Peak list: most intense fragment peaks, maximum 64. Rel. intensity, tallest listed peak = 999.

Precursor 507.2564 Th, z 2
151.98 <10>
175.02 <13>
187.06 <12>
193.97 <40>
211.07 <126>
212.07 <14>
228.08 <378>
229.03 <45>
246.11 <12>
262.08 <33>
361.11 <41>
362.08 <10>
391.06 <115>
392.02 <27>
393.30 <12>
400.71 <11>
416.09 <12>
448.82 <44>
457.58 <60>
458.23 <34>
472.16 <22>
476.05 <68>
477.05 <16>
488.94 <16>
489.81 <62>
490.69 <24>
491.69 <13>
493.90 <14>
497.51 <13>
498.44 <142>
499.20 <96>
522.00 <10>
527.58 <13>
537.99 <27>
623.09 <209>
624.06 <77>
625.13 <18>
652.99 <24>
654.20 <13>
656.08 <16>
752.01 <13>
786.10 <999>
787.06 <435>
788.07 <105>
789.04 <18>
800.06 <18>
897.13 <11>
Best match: VQYFDVSR (99%)
Modifications: none | Molecular formula: C46H68N12O14 | Observed mass: 1012.498 Da | Residues whose order the peaks leave open: S7-R8
Interpreted peaks:
211.07 b2-NH3
228.08 b2
262.08 y2
361.11 y3
362.08 y3 isotope
391.06 b3
392.02 b3 isotope
457.58 y7 2+
476.05 y4
477.05 y4 isotope
537.99 b4
623.09 y5
624.06 y5 isotope
652.99 b5
786.10 y6
787.06 y6 isotope

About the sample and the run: enzyme=trypsin. Method used for fragmentation: CID. Fragment tolerance: 0.5 m/z.